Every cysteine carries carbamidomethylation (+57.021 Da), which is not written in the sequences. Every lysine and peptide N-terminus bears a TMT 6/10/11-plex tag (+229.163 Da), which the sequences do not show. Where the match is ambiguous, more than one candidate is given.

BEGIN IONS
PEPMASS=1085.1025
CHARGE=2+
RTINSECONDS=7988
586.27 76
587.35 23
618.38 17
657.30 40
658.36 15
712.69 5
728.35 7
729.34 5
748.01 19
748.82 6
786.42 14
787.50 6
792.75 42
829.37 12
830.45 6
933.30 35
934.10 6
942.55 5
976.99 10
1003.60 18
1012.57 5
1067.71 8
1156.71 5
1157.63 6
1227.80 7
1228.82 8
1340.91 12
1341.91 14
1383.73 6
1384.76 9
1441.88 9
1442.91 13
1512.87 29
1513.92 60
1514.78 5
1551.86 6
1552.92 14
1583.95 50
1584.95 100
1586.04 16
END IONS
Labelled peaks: y6 at 586.27; y6 iso1 at 587.35; b4 at 618.38; y7 at 657.30; y7 iso1 at 658.36; y8 at 728.35; b6 at 786.42; b6 iso1 at 787.50; y9 at 829.37; y9 iso1 at 830.45; y10 at 942.55; b9-H2O or y12-NH3 at 1067.71; b10 at 1156.71; b11 at 1227.80; b12 at 1340.91; y15 at 1383.73; b13 at 1441.88; b14 at 1512.87; y17 at 1551.86; b15 at 1583.95
Sequence: STSLPAPTTAALTAAPALSAQ (confidence 90%)
Modified residues: only the fixed ones
Molecular formula: C92[13C]4H162N23[15N]O32
Calculated mass: 2168.1892 Da
Matched intensity: 47%
Bonds covered: 8 of 20
Source protein: GPR1/FUN34/yaaH family protein (PAPYR_6476, A0ABQ8UF80)
Residues: 254-274
Precursor neutral mass: 2168.190 Da
Termini: one end was not made by the enzyme
Order not shown by the fragments: S1-L4, P5-A6, P7-A10, P16-Q21

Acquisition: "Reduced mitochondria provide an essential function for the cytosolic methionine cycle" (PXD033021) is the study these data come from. The material is from Paratrimastix pyriformis. Conditions of this sample: material: cells; tmt channels: differential centrifugation subcellular fractions (LOPIT). The proteins underwent trypsin digestion. MS/MS on Orbitrap Fusion, fragmentation by CID. Low-resolution MS/MS; allow 0.5 m/z on fragment masses.